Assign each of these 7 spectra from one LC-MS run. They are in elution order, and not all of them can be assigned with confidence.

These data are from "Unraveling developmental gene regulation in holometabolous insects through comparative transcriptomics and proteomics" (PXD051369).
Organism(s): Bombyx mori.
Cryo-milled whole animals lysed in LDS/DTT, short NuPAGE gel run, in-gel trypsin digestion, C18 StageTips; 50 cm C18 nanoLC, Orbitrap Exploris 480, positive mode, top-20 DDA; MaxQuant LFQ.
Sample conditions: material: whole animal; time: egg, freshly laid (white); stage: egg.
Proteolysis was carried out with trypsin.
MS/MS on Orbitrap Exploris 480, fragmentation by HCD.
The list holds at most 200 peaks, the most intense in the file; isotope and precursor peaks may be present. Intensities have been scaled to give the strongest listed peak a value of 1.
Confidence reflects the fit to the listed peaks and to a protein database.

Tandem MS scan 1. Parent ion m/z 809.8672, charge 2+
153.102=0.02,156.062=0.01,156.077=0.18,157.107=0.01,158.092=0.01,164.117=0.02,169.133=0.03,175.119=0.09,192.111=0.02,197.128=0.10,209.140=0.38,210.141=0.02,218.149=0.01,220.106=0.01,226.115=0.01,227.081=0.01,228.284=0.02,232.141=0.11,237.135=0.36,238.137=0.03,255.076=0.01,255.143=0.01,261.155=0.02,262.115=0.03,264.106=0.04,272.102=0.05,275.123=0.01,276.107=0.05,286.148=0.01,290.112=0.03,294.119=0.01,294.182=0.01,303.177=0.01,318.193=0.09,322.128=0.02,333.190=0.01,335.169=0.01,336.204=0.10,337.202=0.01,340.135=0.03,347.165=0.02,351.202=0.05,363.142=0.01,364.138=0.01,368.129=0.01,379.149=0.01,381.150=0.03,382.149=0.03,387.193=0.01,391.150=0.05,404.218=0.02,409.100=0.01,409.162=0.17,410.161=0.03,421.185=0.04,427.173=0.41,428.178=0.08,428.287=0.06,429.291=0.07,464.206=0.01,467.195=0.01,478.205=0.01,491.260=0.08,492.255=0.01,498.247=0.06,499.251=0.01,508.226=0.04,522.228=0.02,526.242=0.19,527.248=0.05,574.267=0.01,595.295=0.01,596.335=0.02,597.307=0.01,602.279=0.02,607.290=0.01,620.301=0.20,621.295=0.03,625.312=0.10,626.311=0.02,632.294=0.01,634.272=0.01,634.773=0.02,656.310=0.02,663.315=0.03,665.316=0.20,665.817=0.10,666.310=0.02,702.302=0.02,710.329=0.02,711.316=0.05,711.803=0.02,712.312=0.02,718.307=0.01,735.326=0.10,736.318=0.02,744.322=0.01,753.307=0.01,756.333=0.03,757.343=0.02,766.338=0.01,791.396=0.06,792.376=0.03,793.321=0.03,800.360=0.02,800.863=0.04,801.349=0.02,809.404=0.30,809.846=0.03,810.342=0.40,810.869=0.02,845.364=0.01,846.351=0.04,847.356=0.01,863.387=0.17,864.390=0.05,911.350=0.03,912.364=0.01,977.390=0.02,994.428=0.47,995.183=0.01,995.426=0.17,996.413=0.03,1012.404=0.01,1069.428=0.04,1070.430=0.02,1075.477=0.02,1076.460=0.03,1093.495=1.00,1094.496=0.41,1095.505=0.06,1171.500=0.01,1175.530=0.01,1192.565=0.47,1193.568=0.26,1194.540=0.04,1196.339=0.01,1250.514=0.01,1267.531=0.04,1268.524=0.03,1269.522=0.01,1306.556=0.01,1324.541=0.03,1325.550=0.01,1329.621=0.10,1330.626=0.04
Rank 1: SW(+15.99)HVVMQDESTQR
Assignment confidence: fair
Runners-up: -
Precursor neutral mass: 1617.720 Da
Marked peaks: 175.119 [y1], 303.177 [y2], 491.260 [y4], 620.301 [y5], 735.326 [y6], 863.387 [y7], 994.428 [y8], 1093.495 [y9], 1192.565 [y10], 1329.621 [y11], 665.316 [y11^2], 290.112 [b2], 427.173 [b3], 526.242 [b4], 625.312 [b5], 157.107 [y1-18], 158.092 [y1-17], 286.148 [y2-17], 718.307 [y6-17], 846.351 [y7-17], 977.390 [y8-17], 1075.477 [y9-18], 1076.460 [y9-17], 1175.530 [y10-17], 656.310 [y11-18^2], 272.102 [b2-18], 409.162 [b3-18], 508.226 [b4-18], 262.115 [a2], 498.247 [a4], 800.863 [precursor-18^2], 801.349 [precursor-17^2], 209.140 [internal HV-28], 237.135 [internal HV], 336.204 [internal HVV], 210.141 [internal HV-28 M+1], 238.137 [internal HV M+1], 410.161 [b3-18 M+1], 428.178 [b3 M+1], 499.251 [a4 M+1], 527.248 [b4 M+1], 626.311 [b5 M+1], 665.817 [y11^2 M+1], 847.356 [y7-17 M+1], 864.390 [y7 M+1], 995.426 [y8 M+1], 1094.496 [y9 M+1], 1095.505 [y9 M+2], 1193.568 [y10 M+1], 1330.626 [y11 M+1]

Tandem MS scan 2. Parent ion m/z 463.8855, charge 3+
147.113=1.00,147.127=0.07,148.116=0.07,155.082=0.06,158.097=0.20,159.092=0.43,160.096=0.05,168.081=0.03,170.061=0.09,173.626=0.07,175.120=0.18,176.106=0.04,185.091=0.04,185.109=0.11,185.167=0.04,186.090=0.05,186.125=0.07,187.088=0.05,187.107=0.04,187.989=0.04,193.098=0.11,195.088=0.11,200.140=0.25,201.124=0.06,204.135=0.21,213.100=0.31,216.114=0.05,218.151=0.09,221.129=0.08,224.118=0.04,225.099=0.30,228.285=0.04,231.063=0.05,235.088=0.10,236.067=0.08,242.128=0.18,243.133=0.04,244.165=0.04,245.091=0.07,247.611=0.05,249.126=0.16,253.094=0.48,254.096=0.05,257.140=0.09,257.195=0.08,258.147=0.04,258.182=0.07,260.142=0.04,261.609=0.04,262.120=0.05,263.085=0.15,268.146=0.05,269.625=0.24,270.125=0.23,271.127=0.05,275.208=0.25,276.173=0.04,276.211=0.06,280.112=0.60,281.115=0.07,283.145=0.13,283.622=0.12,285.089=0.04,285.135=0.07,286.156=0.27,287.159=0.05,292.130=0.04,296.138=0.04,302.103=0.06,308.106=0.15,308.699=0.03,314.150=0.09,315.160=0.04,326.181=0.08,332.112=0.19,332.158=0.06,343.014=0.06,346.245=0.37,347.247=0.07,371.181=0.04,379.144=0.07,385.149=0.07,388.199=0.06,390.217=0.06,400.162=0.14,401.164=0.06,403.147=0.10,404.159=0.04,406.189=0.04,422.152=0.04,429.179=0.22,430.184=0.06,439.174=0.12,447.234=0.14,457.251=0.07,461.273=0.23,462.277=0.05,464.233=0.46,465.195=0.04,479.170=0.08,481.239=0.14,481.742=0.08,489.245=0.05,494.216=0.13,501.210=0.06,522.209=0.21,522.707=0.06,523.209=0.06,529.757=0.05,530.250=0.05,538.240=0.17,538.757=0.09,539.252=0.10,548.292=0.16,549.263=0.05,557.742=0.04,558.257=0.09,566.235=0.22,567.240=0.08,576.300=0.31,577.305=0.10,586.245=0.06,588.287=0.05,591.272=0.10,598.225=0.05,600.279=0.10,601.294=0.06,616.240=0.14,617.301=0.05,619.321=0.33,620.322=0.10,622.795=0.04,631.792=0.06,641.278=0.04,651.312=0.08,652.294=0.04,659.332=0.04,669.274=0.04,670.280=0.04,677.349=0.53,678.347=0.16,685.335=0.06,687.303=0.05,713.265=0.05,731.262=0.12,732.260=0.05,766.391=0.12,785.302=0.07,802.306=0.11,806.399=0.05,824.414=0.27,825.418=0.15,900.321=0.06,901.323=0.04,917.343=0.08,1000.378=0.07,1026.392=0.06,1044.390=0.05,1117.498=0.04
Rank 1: (+26.02)-TWDHFTDDAKK
Assignment confidence: good
Runners-up: -
Monoisotopic mass: 1388.6361 Da; Share of listed intensity explained: 38%; Backbone bonds with an ion: 10 of 10; Protein match: Egg-specific protein (693022, Q17219); Position in protein: 160-170; Precursor neutral mass: 1388.635 Da
Marked peaks: 147.113 [y1], 275.208 [y2], 346.245 [y3], 173.626 [y3^2], 461.273 [y4], 576.300 [y5], 677.349 [y6], 824.414 [y7], 481.239 [y8^2], 538.757 [y9^2], 631.792 [y10^2], 314.150 [b2], 429.179 [b3], 566.235 [b4], 283.622 [b4^2], 257.195 [y2-18], 258.182 [y2-17], 659.332 [y6-18], 806.399 [y7-18], 529.757 [y9-18^2], 622.795 [y10-18^2], 296.138 [b2-18], 1026.392 [b8-18], 286.156 [a2], 538.240 [a4], 400.162 [internal DHF], 403.147 [internal TDDA], 439.174 [internal WDH], 501.210 [internal DHFT], 586.245 [internal WDHF], 159.092 [Imm-W], 148.116 [y1 M+1], 160.096 [Imm-W M+1], 276.211 [y2 M+1], 287.159 [a2 M+1], 347.247 [y3 M+1], 401.164 [internal DHF M+1], 430.184 [b3 M+1], 462.277 [y4 M+1], 481.742 [y8^2 M+1], 567.240 [b4 M+1], 577.305 [y5 M+1], 678.347 [y6 M+1], 825.418 [y7 M+1]

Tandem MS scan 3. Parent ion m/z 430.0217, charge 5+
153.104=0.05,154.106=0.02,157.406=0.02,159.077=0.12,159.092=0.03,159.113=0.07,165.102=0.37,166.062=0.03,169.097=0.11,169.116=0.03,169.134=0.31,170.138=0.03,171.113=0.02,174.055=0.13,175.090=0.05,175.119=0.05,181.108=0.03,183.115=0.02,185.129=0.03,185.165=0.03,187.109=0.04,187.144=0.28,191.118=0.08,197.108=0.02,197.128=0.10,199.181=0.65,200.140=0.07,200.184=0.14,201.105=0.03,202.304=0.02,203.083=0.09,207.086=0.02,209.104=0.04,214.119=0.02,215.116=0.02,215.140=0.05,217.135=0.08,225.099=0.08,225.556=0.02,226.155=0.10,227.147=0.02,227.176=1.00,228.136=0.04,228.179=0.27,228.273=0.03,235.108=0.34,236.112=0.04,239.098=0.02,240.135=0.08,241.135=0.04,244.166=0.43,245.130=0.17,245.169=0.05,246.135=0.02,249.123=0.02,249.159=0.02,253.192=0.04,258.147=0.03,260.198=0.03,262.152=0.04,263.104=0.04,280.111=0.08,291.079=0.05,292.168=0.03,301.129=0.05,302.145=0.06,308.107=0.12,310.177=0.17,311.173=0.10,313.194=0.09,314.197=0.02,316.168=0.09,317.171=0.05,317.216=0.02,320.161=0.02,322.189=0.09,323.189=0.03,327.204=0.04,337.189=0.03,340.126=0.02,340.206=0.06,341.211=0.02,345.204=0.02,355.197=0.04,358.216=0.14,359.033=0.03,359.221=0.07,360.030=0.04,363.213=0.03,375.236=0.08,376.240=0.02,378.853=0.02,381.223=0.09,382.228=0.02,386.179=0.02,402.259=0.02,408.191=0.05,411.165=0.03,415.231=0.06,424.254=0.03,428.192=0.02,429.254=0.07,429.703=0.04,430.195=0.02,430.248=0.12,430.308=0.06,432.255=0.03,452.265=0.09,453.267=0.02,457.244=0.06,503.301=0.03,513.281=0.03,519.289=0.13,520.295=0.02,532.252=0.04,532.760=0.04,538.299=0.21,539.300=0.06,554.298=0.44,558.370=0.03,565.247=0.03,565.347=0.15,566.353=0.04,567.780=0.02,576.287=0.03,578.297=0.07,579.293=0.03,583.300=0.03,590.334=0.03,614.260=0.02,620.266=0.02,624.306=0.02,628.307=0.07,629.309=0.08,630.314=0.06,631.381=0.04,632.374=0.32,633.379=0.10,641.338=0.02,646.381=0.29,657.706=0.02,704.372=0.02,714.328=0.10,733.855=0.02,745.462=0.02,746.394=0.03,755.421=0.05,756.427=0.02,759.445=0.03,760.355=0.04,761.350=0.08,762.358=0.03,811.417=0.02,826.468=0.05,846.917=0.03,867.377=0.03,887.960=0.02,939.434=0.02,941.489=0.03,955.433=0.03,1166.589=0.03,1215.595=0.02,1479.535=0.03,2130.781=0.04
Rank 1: VSAPVNLYHSHDAW(+3.99)LAHPK
Assignment confidence: tentative
Runners-up: -
Precursor neutral mass: 2145.072 Da
Marked peaks: 244.166 [y2], 381.223 [y3], 191.118 [y3^2], 452.265 [y4], 565.347 [y5], 755.421 [y6], 826.468 [y7], 941.489 [y8], 583.300 [y10^2], 846.917 [y14^2], 187.109 [b2], 258.147 [b3], 355.197 [b4], 226.155 [y2-18], 169.097 [b2-18], 240.135 [b3-18], 337.189 [b4-18], 159.113 [a2], 327.204 [a4], 159.092 [Imm-W], 245.169 [y2 M+1], 382.228 [y3 M+1], 453.267 [y4 M+1], 566.353 [y5 M+1], 756.427 [y6 M+1]

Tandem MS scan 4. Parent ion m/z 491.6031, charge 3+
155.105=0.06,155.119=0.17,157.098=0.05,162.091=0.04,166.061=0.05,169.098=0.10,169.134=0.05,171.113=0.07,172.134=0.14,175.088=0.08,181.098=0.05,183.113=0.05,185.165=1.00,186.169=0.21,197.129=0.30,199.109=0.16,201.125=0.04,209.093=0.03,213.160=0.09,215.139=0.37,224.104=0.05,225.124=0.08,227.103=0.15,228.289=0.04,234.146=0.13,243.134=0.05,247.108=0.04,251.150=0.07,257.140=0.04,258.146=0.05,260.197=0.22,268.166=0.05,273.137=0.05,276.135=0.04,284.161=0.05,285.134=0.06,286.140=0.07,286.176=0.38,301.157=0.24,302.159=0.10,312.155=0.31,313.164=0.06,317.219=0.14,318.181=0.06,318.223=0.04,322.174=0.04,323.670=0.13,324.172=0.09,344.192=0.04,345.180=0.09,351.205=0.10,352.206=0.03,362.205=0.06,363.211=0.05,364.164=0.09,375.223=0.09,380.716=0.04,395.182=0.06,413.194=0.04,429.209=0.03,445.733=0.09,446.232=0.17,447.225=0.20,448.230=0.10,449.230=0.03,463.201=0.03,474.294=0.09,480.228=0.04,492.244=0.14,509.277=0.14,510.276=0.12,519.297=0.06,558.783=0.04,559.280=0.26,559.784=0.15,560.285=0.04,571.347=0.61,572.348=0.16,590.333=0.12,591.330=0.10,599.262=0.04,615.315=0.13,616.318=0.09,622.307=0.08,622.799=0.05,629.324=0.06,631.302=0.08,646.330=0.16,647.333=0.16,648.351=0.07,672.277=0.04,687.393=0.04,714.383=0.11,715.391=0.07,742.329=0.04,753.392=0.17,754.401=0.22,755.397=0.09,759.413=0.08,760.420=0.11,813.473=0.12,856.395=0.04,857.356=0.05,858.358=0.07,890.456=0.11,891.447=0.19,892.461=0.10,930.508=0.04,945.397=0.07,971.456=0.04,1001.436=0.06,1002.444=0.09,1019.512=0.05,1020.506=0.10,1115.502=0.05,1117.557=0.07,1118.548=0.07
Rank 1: (+26.02)-YKEPAVIHFQSK
Assignment confidence: fair
Runners-up: -
Precursor neutral mass: 1471.787 Da
Marked peaks: 234.146 [y2], 362.205 [y3], 509.277 [y4], 646.330 [y5], 323.670 [y5^2], 759.413 [y6], 318.181 [b2], 447.225 [b3], 615.315 [b5], 714.383 [b6], 344.192 [y3-18], 345.180 [y3-17], 301.157 [b2-17], 162.091 [a1], 302.159 [b2-17 M+1], 324.172 [y5^2 M+1], 448.230 [b3 M+1], 449.230 [b3 M+2], 616.318 [b5 M+1], 715.391 [b6 M+1]

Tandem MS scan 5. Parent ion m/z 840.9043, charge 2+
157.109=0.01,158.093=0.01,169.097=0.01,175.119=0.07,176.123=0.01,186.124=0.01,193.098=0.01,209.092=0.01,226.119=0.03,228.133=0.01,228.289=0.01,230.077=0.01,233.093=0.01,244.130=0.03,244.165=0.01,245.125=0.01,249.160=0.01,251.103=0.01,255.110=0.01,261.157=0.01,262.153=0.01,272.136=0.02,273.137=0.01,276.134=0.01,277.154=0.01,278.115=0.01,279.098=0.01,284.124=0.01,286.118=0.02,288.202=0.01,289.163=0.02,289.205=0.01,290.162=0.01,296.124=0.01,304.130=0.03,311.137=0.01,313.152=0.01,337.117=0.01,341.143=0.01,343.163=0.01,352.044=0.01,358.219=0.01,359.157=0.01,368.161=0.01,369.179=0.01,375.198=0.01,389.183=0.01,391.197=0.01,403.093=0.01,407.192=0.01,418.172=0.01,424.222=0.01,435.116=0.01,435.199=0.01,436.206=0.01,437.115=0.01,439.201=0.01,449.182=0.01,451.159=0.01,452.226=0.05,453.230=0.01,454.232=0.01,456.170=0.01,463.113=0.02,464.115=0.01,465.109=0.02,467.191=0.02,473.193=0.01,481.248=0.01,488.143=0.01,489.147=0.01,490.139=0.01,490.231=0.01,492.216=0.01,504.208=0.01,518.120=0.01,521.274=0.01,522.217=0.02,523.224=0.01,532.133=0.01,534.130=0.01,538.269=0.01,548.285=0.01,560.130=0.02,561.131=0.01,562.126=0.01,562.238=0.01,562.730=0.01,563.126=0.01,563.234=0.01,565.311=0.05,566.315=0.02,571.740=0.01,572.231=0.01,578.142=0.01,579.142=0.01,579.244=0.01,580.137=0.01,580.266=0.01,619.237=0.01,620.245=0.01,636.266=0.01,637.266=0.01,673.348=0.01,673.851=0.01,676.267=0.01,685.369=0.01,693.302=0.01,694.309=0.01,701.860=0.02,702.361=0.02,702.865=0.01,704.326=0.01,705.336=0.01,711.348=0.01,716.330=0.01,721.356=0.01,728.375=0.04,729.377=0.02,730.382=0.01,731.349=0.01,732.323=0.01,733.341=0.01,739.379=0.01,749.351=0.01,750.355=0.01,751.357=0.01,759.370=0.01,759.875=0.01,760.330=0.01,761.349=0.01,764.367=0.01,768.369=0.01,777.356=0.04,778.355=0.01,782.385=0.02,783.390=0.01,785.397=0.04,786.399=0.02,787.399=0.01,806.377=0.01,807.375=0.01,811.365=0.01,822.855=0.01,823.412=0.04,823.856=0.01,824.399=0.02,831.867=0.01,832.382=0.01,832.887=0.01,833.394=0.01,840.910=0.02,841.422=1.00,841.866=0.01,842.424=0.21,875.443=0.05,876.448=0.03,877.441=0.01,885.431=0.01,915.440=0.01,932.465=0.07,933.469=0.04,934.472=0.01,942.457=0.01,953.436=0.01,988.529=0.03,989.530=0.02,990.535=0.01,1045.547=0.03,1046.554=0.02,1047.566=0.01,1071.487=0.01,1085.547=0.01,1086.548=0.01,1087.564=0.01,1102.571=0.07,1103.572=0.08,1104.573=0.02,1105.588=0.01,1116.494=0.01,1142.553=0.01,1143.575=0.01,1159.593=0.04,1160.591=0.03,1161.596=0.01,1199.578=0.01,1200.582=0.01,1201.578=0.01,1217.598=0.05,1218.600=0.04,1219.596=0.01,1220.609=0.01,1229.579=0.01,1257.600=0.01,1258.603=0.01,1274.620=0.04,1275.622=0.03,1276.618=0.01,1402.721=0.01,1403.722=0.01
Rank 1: no peptide assigned
Precursor neutral mass: 1679.794 Da

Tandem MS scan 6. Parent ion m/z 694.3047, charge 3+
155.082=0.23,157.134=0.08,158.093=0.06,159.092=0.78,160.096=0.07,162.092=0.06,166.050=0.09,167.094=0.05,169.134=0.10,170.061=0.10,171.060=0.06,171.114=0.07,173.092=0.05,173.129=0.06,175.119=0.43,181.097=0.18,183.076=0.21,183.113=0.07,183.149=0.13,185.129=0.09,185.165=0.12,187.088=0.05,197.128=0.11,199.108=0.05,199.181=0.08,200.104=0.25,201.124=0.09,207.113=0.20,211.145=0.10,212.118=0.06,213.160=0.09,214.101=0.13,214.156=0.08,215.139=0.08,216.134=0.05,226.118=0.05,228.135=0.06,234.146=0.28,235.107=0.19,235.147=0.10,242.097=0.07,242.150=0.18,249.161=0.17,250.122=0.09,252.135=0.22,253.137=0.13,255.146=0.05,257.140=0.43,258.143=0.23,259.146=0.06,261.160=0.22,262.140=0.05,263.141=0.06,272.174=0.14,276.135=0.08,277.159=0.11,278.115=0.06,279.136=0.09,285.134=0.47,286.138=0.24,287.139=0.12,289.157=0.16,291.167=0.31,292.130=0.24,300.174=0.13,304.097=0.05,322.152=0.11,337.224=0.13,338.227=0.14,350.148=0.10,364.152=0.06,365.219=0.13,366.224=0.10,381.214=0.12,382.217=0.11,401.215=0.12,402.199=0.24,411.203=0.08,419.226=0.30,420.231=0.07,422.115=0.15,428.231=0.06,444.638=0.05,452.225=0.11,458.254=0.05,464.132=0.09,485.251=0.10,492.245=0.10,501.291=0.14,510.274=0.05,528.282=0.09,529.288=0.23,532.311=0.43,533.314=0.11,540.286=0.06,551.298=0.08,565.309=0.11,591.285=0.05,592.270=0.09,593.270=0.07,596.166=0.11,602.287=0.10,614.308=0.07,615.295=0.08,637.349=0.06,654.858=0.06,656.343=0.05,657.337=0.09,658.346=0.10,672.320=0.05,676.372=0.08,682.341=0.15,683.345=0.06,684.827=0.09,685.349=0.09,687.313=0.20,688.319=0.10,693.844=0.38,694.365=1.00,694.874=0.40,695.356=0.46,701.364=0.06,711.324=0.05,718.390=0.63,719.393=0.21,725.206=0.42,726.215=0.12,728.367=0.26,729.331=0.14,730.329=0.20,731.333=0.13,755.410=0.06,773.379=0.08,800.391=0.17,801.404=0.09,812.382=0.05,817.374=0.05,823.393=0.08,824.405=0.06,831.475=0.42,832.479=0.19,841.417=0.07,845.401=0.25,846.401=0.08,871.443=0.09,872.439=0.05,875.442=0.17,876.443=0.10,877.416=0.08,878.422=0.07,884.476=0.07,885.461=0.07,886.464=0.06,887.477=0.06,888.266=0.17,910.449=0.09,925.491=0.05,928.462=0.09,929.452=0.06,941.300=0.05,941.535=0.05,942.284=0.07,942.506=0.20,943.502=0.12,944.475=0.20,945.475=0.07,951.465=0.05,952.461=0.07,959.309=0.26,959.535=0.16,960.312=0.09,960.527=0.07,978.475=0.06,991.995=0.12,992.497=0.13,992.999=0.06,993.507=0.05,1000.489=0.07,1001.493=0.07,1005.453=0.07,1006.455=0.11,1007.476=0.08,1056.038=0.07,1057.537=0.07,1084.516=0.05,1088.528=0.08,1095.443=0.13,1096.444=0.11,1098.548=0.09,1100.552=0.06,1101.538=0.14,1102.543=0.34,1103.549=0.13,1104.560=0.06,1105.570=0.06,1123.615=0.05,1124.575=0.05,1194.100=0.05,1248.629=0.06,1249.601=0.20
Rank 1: (+43.01)-MNC(+57.02)M(+15.99)EYAYQLWLQGSK
Assignment confidence: tentative
Runners-up: (+43.01)-M(+15.99)NC(+57.02)MEYAYQLWLQGSK [speculative]
Precursor neutral mass: 2079.892 Da
Marked peaks (top candidate): 234.146 [y2], 291.167 [y3], 419.226 [y4], 532.311 [y5], 718.390 [y6], 831.475 [y7], 959.535 [y8], 596.166 [b4], 725.206 [b5], 888.266 [b6], 959.309 [b7], 216.134 [y2-18], 401.215 [y4-18], 402.199 [y4-17], 701.364 [y6-17], 942.506 [y8-17], 941.300 [b7-18], 942.284 [b7-17], 364.152 [internal EYA], 422.115 [internal NC(+57.02)M(+15.99)], 428.231 [internal QLW], 485.251 [internal WLQG], 159.092 [Imm-W], 160.096 [Imm-W M+1], 235.147 [y2 M+1], 420.231 [y4 M+1], 533.314 [y5 M+1], 719.393 [y6 M+1], 726.215 [b5 M+1], 832.479 [y7 M+1], 943.502 [y8-17 M+1], 960.312 [b7 M+1]

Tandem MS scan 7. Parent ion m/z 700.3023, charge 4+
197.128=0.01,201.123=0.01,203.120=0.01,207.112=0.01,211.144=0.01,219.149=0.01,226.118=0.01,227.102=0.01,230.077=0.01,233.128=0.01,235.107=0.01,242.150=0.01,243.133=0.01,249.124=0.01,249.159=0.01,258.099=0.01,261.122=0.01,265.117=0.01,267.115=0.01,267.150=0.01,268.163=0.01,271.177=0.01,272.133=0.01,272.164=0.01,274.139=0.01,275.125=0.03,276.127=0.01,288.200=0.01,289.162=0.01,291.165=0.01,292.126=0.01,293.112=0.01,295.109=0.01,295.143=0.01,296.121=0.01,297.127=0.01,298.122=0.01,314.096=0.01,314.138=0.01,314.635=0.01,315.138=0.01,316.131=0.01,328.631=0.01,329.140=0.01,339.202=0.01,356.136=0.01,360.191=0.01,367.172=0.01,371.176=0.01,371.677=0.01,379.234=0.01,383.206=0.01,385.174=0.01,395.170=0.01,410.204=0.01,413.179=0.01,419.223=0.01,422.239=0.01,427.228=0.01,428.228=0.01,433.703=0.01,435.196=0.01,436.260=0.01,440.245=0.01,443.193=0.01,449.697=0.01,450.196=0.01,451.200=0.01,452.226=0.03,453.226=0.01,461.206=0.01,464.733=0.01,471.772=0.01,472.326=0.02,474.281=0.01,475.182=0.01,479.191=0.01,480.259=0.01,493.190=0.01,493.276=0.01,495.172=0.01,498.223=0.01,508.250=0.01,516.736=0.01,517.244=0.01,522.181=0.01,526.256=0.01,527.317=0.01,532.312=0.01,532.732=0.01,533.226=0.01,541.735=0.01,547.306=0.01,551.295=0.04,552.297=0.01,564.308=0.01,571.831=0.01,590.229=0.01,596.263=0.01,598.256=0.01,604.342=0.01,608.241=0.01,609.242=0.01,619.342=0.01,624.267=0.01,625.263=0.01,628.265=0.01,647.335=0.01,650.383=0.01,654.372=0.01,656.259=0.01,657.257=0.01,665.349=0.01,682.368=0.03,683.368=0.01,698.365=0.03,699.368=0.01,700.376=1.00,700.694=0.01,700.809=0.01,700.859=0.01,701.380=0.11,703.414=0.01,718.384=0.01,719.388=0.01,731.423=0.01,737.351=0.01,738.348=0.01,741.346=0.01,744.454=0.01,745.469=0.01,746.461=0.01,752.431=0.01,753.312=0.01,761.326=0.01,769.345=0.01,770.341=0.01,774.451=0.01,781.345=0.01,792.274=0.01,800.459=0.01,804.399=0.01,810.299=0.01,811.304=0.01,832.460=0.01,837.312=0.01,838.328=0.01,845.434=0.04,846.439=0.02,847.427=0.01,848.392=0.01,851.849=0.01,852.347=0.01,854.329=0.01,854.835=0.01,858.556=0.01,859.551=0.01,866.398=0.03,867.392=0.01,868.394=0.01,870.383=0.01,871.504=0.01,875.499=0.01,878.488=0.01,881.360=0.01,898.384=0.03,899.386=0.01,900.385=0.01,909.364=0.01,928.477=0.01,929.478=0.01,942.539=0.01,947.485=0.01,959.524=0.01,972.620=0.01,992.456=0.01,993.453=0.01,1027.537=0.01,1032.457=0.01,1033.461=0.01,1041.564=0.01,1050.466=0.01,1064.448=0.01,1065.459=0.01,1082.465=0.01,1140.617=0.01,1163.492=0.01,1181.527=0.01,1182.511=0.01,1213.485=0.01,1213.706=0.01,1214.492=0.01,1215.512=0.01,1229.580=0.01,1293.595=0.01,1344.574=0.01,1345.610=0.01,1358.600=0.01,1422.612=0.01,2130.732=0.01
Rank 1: HHW(+31.99)YLEPSMYESDVM(+15.99)FFVYNR
Assignment confidence: good
Runners-up: -
Monoisotopic mass: 2797.1941 Da; Share of listed intensity explained: 20%; Backbone bonds with an ion: 16 of 20; Precursor neutral mass: 2797.180 Da
Marked peaks: 289.162 [y2], 452.226 [y3], 551.295 [y4], 698.365 [y5], 845.434 [y6], 992.456 [y7], 1293.595 [y10], 1422.612 [y11], 275.125 [b2], 493.190 [b3], 656.259 [b4], 328.631 [b4^2], 769.345 [b5], 385.174 [b5^2], 898.384 [b6], 449.697 [b6^2], 498.223 [b7^2], 1082.465 [b8], 541.735 [b8^2], 753.312 [b11^2], 854.329 [b13^2], 272.133 [y2-17], 435.196 [y3-17], 1027.537 [y8-64], 475.182 [b3-18], 1064.448 [b8-18], 532.732 [b8-18^2], 598.256 [b9-18^2], 628.265 [a4], 741.346 [a5], 298.122 [internal PSM-18], 316.131 [internal PSM], 410.204 [internal FVY], 495.172 [internal YESD], 608.241 [internal PSMYE], 624.267 [internal W(+31.99)YLE], 276.127 [b2 M+1], 450.196 [b6^2 M+1], 453.226 [y3 M+1], 552.297 [y4 M+1], 609.242 [internal PSMYE M+1], 657.257 [b4 M+1], 699.368 [y5 M+1], 846.439 [y6 M+1], 854.835 [b13^2 M+1], 899.386 [b6 M+1], 900.385 [b6 M+2], 993.453 [y7 M+1], 1065.459 [b8-18 M+1]